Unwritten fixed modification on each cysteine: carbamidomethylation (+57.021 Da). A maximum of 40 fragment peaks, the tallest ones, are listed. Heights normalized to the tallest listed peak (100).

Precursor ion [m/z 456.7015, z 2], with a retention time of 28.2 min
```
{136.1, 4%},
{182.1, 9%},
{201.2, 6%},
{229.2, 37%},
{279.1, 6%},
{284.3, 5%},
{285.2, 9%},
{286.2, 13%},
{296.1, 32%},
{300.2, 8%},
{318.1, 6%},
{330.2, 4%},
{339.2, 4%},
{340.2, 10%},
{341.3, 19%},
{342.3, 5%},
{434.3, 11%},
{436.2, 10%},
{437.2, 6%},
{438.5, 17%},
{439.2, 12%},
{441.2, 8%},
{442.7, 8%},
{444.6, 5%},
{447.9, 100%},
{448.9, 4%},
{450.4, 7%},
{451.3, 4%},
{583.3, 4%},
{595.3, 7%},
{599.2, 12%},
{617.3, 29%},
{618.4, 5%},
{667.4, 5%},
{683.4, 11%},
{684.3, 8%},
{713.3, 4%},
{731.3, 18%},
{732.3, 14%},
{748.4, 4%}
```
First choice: IDTEGTNY
Probability correct: 98%
Mods: none; Explained intensity: 59%; Protein: Pro-epidermal growth factor (EGF, P01133); Protein positions: 59-66; Taxon: Homo sapiens; Precursor neutral mass: 911.388 Da; Specificity: one end was not made by the enzyme; Order not fixed by the main ion series: I1-D2, E4-T6
What each peak is: 182.1: y1, 296.1: y2, 583.3: y5, 229.2: b2, 330.2: b3, 617.3: b6, 731.3: b7, 279.1: y2-NH3, 436.2: y4-H2O, 441.2: b4-H2O, 599.2: b6-H2O, 713.3: b7-H2O, 201.2: a2, 447.9: p-H2O^2+, 136.1: immonium Y, 618.4: b6 M+1

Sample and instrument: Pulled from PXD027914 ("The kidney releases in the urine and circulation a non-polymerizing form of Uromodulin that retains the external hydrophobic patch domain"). Sample organism: Homo sapiens. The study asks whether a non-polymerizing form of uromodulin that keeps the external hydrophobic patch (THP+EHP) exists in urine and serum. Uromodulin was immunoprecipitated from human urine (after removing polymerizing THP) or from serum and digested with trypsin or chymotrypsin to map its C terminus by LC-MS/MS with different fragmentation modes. Recorded for this sample: method: Orbitrap Fusion Lumos, chymotrypsin digest, CID. Proteolytic enzyme: chymotrypsin. The method of fragmentation was CID. Expect fragment mass errors of up to 0.5 m/z.